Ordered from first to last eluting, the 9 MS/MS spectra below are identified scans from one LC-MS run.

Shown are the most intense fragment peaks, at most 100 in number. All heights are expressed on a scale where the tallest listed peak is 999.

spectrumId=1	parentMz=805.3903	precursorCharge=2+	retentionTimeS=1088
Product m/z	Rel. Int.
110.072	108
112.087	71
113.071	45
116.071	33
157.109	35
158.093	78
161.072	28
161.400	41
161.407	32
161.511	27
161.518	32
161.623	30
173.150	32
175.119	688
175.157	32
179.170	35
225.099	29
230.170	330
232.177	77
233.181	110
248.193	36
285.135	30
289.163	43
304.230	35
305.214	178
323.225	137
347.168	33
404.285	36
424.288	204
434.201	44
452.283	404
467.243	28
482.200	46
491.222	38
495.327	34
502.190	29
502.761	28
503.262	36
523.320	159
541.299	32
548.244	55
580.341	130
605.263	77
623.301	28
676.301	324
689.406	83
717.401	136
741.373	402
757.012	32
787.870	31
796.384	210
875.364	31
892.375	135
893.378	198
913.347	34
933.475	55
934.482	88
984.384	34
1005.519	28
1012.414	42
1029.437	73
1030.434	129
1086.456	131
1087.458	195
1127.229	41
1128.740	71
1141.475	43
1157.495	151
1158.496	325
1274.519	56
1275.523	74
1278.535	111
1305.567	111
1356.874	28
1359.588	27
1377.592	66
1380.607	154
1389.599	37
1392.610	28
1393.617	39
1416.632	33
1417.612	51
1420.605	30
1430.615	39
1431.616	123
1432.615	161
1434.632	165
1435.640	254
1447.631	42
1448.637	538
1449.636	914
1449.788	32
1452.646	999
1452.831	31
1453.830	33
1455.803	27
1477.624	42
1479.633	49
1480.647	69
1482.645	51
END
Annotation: y1 +R (175.119), y3 +GD (347.168), y4 +S (434.201), y5 +G (491.222), y6 +G (548.244), y7 +G (605.263), y8 +A (676.301), y10 +SE (892.375), y11 +H (1029.437), y12 +G (1086.456), y13 +A (1157.495), b1 +(tmtpro)-F (452.283), b2 +A (523.320), b3 +G (580.341), b4 +H (717.401), b6 +SE (933.475), b7 2+ +A (502.761), y1-H2O (157.109), y1-NH3 (158.093), y11-NH3 (1012.414), a1 (424.288), a2 (495.327), a4 (689.406), immonium H (110.072), immonium R-NH3 (112.087), whole tag (305.214), b7 2+ iso1 (503.262), y10 iso1 (893.378), b6 iso1 (934.482), y11 iso1 (1030.434), y12 iso1 (1087.458), y13 iso1 (1158.496)
Interpretation: (tmtpro)-FAGHSEAGGGSGDR at M+1
Confidence in the match: very high, 99%
Lower-ranked matches: none

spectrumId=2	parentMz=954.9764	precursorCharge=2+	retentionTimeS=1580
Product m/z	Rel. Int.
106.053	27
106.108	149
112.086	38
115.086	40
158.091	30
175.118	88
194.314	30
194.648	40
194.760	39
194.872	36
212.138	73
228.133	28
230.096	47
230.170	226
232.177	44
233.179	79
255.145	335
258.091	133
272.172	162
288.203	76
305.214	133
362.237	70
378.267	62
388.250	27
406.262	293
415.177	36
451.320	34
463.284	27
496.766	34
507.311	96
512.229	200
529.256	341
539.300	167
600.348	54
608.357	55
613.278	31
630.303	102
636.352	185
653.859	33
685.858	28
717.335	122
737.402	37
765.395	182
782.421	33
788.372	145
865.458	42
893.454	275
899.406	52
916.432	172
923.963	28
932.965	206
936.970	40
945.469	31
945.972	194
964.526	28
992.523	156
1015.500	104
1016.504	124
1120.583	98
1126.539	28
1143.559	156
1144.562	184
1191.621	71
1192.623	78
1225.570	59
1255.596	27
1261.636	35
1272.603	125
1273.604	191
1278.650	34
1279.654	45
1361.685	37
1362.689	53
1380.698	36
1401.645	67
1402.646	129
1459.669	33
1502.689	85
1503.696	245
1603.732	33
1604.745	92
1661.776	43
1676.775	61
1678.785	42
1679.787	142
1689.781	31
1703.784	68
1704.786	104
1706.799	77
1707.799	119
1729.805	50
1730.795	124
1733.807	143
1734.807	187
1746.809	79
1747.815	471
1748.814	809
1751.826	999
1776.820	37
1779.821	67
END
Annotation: y1 +R (175.118), y2 +P (272.172), y4 +PC(cam) (529.256), y5 +T (630.303), y6 +S (717.335), y7 +A (788.372), y8 +Q (916.432), y9 +V (1015.500), y10 +Q (1143.559), y11 +E (1272.603), y12 +E (1401.645), y13 +T (1502.689), b1 +(tmtpro)-T (406.262), b2 +T (507.311), b3 +E (636.352), b4 +E (765.395), b5 +Q (893.454), b6 +V (992.523), b7 +Q (1120.583), b8 +A (1191.621), b9 +S (1278.650), y1-NH3 (158.091), y2-NH3 (255.145), y3-NH3 (415.177), y4-NH3 (512.229), y5-NH3 (613.278), y8-NH3 (899.406), y10-NH3 (1126.539), b10-H2O (1361.685), a1 (378.267), a3 (608.357), a4 (737.402), a5 (865.458), a6 (964.526), prec-H2O 2+ (945.469), prec-NH3 2+ (945.972), immonium R-NH3 (112.086), whole tag (305.214), y9 iso1 (1016.504), y10 iso1 (1144.562), b8 iso1 (1192.623), y11 iso1 (1273.604), b9 iso1 (1279.654), b10-H2O iso1 (1362.689), y12 iso1 (1402.646), y13 iso1 (1503.696)
Interpretation: (tmtpro)-TTEEQVQASTPC(cam)PR at M+1
Confidence in the match: very high, 99%
Lower-ranked matches: none

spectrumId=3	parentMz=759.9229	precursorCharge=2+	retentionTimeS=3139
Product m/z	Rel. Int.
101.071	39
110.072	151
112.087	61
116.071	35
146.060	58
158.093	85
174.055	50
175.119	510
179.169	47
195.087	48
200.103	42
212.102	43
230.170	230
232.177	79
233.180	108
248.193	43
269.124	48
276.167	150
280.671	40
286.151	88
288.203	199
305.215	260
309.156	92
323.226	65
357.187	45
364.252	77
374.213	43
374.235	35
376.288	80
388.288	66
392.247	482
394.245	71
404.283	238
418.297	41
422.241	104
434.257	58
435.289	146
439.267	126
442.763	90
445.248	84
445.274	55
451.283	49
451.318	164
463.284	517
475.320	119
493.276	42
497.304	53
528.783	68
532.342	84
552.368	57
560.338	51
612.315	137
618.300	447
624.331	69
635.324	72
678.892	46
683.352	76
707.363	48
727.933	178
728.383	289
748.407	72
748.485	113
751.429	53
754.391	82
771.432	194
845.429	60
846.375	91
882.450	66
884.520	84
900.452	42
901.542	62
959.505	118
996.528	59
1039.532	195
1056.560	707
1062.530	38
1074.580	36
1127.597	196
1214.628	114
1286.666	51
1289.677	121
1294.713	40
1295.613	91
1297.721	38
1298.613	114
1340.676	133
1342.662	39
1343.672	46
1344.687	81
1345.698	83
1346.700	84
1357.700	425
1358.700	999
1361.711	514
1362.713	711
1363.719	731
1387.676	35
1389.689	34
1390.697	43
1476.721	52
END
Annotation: y1 +R (175.119), y3 +AQ (374.213), y4 +A (445.248), y5 +W(kyn) (635.324), y6 +L (748.407), y8 +PN (959.505), y9 +P (1056.560), y9 2+ (528.783), y10 +A (1127.597), b1 +(tmtpro)-S (392.247), b2 +A (463.284), b3 +P (560.338), b5 +PN (771.432), b6 +L (884.520), b7 +W(kyn) (1074.580), y1-NH3 (158.093), y2-NH3 (286.151), y3-NH3 (357.187), y5-NH3 (618.300), y7-NH3 (845.429), y9-NH3 (1039.532), b2-H2O (445.274), a1 (364.252), a2 (435.289), a3 (532.342), int(PPN) (309.156), int(PPNL) (422.241), int(PPNLW(kyn)) (612.315), int(PPNLW(kyn)A) (683.352), immonium Q (101.071), immonium R-NH3 (112.087), whole tag (305.215)
Interpretation: (tmtpro)-SAPPNLW(kyn)AAQR
Confidence in the match: high, 90%
Lower-ranked matches: none

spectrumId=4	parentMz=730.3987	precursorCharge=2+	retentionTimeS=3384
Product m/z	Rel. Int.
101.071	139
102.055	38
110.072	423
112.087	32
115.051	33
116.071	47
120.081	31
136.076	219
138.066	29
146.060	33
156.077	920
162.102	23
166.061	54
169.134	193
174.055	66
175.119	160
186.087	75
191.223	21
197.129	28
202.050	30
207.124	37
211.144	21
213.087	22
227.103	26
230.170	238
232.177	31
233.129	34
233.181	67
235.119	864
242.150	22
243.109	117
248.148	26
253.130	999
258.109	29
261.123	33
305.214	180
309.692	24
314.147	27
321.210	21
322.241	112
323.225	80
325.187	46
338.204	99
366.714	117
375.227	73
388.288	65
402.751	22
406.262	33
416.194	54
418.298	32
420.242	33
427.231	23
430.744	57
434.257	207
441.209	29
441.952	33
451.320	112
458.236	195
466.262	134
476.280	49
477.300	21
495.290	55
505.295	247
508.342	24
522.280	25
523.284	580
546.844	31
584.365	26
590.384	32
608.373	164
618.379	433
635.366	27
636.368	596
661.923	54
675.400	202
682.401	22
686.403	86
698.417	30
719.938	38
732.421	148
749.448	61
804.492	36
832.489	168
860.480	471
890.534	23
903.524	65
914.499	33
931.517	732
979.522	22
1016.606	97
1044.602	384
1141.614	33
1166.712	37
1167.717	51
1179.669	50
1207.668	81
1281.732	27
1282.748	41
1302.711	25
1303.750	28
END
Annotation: y1 +H (156.077), y2 +P (253.130), y3 +Y (416.194), b1 +(tmtpro)-E (434.257), b2 +A (505.295), b3 +L (618.379), b4 +G (675.400), b5 +G (732.421), b6 +Q (860.480), b7 +A (931.517), b8 +L (1044.602), b9 +Y (1207.668), y1-H2O (138.066), y2-H2O (235.119), b7-NH3 (914.499), a1 (406.262), a2 (477.300), a3 (590.384), a6 (832.489), a7 (903.524), a8 (1016.606), a9 (1179.669), int(GG) (115.051), int(GQ) (186.087), int(YP-CO) (233.129), int(ALG) (242.150), int(GGQ) (243.109), int(YP) (261.123), int(GGQA) (314.147), immonium Q (101.071), immonium E (102.055), immonium H (110.072), immonium Y (136.076), whole tag (305.214)
Interpretation: (tmtpro)-EALGGQALYPH
Confidence in the match: very high, 99%
Lower-ranked matches: none

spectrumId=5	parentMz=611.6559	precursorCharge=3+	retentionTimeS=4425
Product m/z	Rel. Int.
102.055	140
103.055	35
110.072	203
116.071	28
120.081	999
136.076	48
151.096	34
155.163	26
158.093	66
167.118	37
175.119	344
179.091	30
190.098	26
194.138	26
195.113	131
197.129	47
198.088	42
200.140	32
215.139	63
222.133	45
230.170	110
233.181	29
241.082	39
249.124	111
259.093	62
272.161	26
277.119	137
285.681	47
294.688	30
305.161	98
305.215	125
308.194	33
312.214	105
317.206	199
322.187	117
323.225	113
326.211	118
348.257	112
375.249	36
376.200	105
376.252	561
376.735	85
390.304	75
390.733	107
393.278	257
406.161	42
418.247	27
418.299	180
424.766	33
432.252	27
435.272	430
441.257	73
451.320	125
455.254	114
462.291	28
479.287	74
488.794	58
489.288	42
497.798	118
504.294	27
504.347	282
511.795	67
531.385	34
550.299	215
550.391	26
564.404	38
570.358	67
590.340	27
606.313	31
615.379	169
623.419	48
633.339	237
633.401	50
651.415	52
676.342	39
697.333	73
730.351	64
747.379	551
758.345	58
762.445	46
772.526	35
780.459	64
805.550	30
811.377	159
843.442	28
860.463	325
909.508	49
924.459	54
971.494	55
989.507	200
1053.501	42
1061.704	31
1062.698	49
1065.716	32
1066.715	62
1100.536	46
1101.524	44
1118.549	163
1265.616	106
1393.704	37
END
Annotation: y1 +R (175.119), y2 +F (322.187), y3 +L (435.272), y4 +D (550.299), y5 +M(ox) (697.333), y6 +N (811.377), y7 +L (924.459), y8 +E (1053.501), b2 +AK(tmtpro) (504.347), b3 +F (651.415), b3 2+ (326.211), b4 +E (780.459), b4 2+ (390.733), b5 +E (909.508), b5 2+ (455.254), b6 2+ +L (511.795), y1-NH3 (158.093), y2-NH3 (305.161), y3-NH3 (418.247), y5-CH4SO (633.339), y7-CH4SO (860.463), y8-CH4SO (989.507), y9-CH4SO (1118.549), y10-CH4SO (1265.616), b3-H2O (633.401), b3-H2O 2+ (317.206), b4-H2O (762.445), b10-H2O 2+ (747.379), a3 (623.419), int(EE-H2O) (241.082), int(FE-CO) (249.124), int(EE) (259.093), int(FE) (277.119), int(FEE) (406.161), immonium E (102.055), immonium F (120.081), whole tag (305.215)
Interpretation: AK(tmtpro)FEELNM(ox)DLFR
Confidence in the match: very high, 99%
Lower-ranked matches: none

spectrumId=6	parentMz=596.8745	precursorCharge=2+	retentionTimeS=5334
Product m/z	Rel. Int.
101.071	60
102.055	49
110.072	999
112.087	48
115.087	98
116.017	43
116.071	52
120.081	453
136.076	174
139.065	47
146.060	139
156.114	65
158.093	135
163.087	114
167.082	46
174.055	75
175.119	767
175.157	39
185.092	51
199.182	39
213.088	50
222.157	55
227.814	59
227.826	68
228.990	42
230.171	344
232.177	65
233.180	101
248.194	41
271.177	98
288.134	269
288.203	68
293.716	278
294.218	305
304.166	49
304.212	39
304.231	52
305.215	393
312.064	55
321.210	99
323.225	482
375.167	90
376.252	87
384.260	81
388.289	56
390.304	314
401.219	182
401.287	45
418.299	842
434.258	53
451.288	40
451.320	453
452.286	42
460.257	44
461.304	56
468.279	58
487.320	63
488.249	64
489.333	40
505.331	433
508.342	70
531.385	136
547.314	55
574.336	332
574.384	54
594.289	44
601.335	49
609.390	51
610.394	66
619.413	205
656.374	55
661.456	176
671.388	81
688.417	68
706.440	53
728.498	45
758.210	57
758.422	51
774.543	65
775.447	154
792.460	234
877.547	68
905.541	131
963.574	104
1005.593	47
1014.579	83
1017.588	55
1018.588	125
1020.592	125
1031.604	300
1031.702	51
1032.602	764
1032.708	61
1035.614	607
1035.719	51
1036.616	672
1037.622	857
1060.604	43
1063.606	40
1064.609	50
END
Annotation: y1 +R (175.119), y2 +L (288.203), y3 +L (401.287), y5 +PW(kyn) (688.417), y6 +S (775.447), b1 +(tmtpro)-I (418.299), b2 +S (505.331), b4 +PW(kyn) (792.460), b5 +L (905.541), y1-NH3 (158.093), y2-NH3 (271.177), y3-NH3 (384.260), y4-NH3 (574.336), y5-NH3 (671.388), y6-NH3 (758.422), b2-H2O (487.320), a1 (390.304), a3 (574.384), a5 (877.547), int(SPW(kyn)) (375.167), int(PW(kyn)L) (401.219), int(SPW(kyn)L) (488.249), immonium R-NH3 (112.087), whole tag (305.215)
Interpretation: (tmtpro)-ISPW(kyn)LLR
Confidence in the match: high, 90%
Lower-ranked matches: none

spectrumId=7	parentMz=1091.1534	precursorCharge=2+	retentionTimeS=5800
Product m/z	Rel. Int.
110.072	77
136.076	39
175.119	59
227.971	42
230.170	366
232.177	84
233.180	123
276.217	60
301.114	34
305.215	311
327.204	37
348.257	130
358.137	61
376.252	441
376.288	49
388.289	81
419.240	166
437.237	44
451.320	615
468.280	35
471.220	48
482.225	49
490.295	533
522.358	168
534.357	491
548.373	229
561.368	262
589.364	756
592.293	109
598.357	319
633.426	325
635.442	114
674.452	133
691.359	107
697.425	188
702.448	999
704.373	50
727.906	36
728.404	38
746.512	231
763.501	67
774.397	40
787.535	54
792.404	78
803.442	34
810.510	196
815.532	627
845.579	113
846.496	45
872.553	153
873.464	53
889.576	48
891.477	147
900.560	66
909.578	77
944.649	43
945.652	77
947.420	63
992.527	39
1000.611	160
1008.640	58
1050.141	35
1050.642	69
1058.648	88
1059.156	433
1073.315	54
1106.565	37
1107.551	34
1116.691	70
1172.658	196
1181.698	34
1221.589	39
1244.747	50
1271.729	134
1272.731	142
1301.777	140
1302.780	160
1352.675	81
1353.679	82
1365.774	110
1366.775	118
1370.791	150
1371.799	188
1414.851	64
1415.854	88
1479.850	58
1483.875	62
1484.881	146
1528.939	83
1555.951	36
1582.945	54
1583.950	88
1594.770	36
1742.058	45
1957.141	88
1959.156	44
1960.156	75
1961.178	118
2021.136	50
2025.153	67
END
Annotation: y1 +K(tmtpro) (451.320), y2 +M(ox) (598.357), y3 +V (697.425), y4 +L (810.510), y5 +V (909.578), y6 +V (1008.640), y10 (1365.774), b1 +(tmtpro)-A (376.252), b2 +N (490.295), b3 +V (589.364), b4 +L (702.448), b5 +I (815.532), b6 +G (872.553), b7 +Q (1000.611), b9 +GD (1172.658), b10 +V (1271.729), b11 +V (1370.791), b12 +L (1483.875), b13 +V (1582.945), y2-CH4SO (534.357), y3-CH4SO (633.426), y4-CH4SO (746.512), y5-CH4SO (845.579), y6-CH4SO (944.649), y8-CH4SO (1116.691), y9-CH4SO (1244.747), y10-CH4SO (1301.777), a1 (348.257), a3 (561.368), a4 (674.452), a5 (787.535), prec-CH4SO 2+ (1058.648), int(QGD) (301.114), int(NVL) (327.204), int(GQGD) (358.137), whole tag (305.215), y6-CH4SO iso1 (945.652), prec-CH4SO 2+ iso1 (1059.156), b10 iso1 (1272.731), y10-CH4SO iso1 (1302.780), y10 iso1 (1366.775), b11 iso1 (1371.799), b12 iso1 (1484.881), b13 iso1 (1583.950)
Interpretation: (tmtpro)-ANVLIGQGDVVLVM(ox)K(tmtpro) at M+1
Confidence in the match: very high, 99%
Lower-ranked matches: none

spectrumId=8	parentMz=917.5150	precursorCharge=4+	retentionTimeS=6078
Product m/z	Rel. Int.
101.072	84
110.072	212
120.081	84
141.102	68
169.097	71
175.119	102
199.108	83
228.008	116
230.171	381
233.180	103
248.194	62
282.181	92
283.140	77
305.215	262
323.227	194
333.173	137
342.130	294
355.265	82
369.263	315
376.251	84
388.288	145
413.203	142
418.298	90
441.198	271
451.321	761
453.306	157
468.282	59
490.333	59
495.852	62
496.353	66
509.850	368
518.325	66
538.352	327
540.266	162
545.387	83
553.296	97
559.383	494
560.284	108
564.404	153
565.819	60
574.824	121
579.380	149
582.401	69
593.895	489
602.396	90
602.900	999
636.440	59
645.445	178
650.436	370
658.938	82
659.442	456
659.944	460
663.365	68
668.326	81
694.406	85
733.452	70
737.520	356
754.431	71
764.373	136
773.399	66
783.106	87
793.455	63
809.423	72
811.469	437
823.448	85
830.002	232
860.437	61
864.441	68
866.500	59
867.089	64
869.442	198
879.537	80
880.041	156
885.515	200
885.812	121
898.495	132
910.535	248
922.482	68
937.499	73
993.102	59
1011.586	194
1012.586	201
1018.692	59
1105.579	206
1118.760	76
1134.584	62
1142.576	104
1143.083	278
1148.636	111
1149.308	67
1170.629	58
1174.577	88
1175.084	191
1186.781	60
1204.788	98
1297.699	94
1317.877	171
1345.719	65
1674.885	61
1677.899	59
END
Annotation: y1 +K(tmtpro) (451.321), y2 +S (538.352), y4 +C(cam)L (811.469), y5 +V (910.535), y6 +T (1011.586), y7 +H (1148.636), y7 2+ (574.824), y19 2+ (1174.577), b1 +(tmtpro)-K(tmtpro) (737.520), b1 2+ (369.263), b3 2+ +PA (453.306), b4 +L (1018.692), b4 2+ (509.850), b5 2+ +V (559.383), b6 +S (1204.788), b6 2+ (602.900), b7 +I (1317.877), b7 2+ (659.442), b10 2+ +PED (830.002), b11 2+ +V (879.537), b13 2+ +VQ (993.102), y4-H2O (793.455), y7-H2O 2+ (565.819), y10-CH4SO (1345.719), y19-CH4SO 2+ (1142.576), b6-H2O (1186.781), b6-H2O 2+ (593.895), b7-H2O 2+ (650.436), int(PA-CO) (141.102), int(PA) (169.097), int(PAL) (282.181), int(PED) (342.130), int(PEDV) (441.198), int(PALVS) (468.282), int(PEDVV) (540.266), int(PEDVVQ) (668.326), immonium Q (101.072), immonium H (110.072), whole tag (305.215), b7 2+ iso1 (659.944), b11 2+ iso1 (880.041), y6 iso1 (1012.586), y19-CH4SO 2+ iso1 (1143.083), y19 2+ iso1 (1175.084)
Interpretation: (tmtpro)-K(tmtpro)PALVSIPEDVVQAEAGGM(ox)HTVC(cam)LSK(tmtpro) at M+2
Confidence in the match: very high, 99%
Lower-ranked matches: none

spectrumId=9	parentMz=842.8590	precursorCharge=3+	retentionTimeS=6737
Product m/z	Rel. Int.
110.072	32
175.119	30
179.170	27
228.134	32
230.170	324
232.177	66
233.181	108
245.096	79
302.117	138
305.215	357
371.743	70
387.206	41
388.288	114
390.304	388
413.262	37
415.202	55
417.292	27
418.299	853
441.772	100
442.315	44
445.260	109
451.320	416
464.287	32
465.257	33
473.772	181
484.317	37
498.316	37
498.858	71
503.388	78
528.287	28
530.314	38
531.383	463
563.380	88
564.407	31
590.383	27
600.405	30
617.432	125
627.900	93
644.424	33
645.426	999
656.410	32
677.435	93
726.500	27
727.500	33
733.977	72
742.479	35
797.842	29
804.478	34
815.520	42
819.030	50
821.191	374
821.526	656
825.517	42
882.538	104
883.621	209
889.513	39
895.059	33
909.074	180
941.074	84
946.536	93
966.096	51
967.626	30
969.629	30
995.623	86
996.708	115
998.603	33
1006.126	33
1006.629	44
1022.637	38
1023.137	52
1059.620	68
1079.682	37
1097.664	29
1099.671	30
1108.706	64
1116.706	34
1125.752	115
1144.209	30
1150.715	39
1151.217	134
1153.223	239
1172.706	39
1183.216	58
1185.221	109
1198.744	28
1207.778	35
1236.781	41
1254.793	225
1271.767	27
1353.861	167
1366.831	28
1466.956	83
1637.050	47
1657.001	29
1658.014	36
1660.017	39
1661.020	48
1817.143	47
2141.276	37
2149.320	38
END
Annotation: y1 +K(tmtpro) (451.320), y2 +K(tmtpro) (883.621), y2 2+ (442.315), y3 +L (996.708), y3 2+ (498.858), y4 +E (1125.752), y4 2+ (563.380), y5 +E (1254.793), y5 2+ (627.900), y6 +V (1353.861), y6 2+ (677.435), y7 +L (1466.956), y7 2+ (733.977), y9 +GL (1637.050), y9 2+ (819.030), y11 2+ +PM(ox) (941.074), b1 +(tmtpro)-I (418.299), b2 +I (531.383), b3 +N (645.426), b4 +P (742.479), b5 +M(ox) (889.513), b6 +G (946.536), b7 +L (1059.620), b8 +L (1172.706), b9 +V (1271.767), y5-H2O (1236.781), y11-CH4SO (1817.143), y11-CH4SO 2+ (909.074), b5-CH4SO (825.517), b6-CH4SO (882.538), b7-CH4SO (995.623), b8-CH4SO (1108.706), b9-CH4SO (1207.778), a1 (390.304), a2 (503.388), a3 (617.432), prec-CH4SO 3+ (821.191), int(IN) (228.134), int(PM(ox)) (245.096), int(PM(ox)G) (302.117), int(PM(ox)GL) (415.202), int(PM(ox)GLL) (528.287), int(EELK(tmtpro)) (804.478), whole tag (305.215), prec-CH4SO 3+ iso1 (821.526)
Interpretation: (tmtpro)-IINPM(ox)GLLVEELK(tmtpro)K(tmtpro) at M+1
Confidence in the match: very high, 99%
Lower-ranked matches: none

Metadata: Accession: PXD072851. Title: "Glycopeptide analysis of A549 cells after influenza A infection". The sample: organism: Homo sapiens; influenza A virus; strain: A549; material: cells; fraction: F13. The peptides come from proteins digested with trypsin. Spectra were acquired by HCD fragmentation.